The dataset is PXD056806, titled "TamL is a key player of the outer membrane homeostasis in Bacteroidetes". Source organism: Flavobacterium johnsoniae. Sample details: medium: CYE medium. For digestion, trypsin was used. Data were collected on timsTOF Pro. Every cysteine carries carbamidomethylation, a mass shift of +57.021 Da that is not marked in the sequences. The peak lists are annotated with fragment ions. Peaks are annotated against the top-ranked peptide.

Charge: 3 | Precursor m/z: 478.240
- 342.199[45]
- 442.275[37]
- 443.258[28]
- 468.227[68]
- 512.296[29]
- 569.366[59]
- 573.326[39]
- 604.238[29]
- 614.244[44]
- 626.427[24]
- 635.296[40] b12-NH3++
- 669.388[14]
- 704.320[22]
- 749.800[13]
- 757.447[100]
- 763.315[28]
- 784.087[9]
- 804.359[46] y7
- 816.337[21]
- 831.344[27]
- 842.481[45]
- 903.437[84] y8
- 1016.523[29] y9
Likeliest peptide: STDIIVGNSFDHK
Certainty: 45%
Alternative assignments: STDLIVGNSFDHK, 45%
Mass alone cannot separate the I and L versions.